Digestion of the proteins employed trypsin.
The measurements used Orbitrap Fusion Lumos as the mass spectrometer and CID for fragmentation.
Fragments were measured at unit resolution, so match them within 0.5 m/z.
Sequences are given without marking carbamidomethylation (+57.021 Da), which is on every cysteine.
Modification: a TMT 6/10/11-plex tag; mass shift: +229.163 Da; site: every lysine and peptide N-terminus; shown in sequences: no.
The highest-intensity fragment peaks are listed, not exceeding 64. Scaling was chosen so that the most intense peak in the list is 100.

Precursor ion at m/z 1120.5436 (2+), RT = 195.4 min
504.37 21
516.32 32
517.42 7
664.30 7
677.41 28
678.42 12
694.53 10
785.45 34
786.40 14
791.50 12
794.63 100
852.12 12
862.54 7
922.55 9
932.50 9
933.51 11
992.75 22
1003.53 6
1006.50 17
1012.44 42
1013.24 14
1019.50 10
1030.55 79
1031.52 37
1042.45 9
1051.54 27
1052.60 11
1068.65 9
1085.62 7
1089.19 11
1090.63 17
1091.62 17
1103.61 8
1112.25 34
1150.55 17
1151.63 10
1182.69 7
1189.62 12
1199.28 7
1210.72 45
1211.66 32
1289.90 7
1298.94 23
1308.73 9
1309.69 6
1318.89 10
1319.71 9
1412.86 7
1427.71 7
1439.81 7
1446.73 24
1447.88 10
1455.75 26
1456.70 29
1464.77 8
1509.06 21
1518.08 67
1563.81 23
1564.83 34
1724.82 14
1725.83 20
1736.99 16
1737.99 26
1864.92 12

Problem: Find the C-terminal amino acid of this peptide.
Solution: Residue: arginine (R).

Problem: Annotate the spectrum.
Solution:
- 516.32: y4
- 517.42: y4+i
- 677.41: b4
- 678.42: b4+i
- 785.45: y7
- 786.40: y7+i
- 791.50: b5
- 922.55: b6
- 932.50: y8
- 1003.53: y9
- 1051.54: b7
- 1052.60: b7+i
- 1090.63: y10
- 1150.55: b8
- 1151.63: b8+i
- 1189.62: y11
- 1308.73: b10
- 1309.69: b10+i
- 1427.71: a11
- 1455.75: b11
- 1456.70: b11+i
- 1563.81: y14
- 1724.82: b14

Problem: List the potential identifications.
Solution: FNADNMEVSAFPGDVEIR
Assignment confidence: 0.99
Other candidates: n/a